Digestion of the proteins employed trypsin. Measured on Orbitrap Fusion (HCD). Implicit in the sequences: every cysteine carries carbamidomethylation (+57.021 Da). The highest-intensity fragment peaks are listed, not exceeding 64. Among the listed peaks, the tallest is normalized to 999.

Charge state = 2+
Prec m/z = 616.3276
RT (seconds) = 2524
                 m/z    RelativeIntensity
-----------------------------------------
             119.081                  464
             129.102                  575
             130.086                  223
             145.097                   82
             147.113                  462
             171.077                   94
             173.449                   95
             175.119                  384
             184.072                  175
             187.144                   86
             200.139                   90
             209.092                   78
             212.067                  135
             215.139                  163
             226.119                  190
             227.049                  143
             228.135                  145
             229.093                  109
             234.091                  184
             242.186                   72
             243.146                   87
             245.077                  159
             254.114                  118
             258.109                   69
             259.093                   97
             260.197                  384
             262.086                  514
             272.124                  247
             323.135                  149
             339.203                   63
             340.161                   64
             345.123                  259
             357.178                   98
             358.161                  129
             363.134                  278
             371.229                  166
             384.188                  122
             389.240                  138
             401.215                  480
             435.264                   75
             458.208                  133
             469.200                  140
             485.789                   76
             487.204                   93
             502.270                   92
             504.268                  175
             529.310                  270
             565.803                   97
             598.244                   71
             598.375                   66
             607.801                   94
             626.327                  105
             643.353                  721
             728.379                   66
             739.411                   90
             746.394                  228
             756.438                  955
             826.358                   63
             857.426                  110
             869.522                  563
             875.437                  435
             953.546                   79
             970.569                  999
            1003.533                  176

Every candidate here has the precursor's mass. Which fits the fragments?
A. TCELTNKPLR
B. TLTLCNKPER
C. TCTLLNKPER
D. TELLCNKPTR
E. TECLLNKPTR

C. Per candidate, the matched b and y ions number 5 for A, 6 for B, 12 for C, 2 for D and 2 for E.

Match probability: 0.99
Matched peaks:
  970.569 y8+
  756.438 y6+
  643.353 y5+
  869.522 y7+
  262.086 b2+
  401.215 y3+
  175.119 y1+
  363.134 b3+
  529.310 y4+
  345.123 b3-H2O+
  234.091 a2+
  215.139 internal TL
  228.135 internal LN
  458.208 b4-H2O+
  384.188 y3-NH3+
  626.327 y5-NH3+
  565.803 y9++
  200.139 internal LN-CO
  739.411 y6-NH3+
  243.146 internal NK
  187.144 internal TL-CO
  953.546 y8-NH3+
  485.789 y8++
  435.264 y7++
Looks chimeric with: NNKEEIDELK/2 at m/z 616.31, with y1+ 147.113, b2+ 229.093, y2+ 260.197, y3+ 389.240, y4+ 504.268, y6+ 746.394, y7+ 875.437, y8+ 1003.533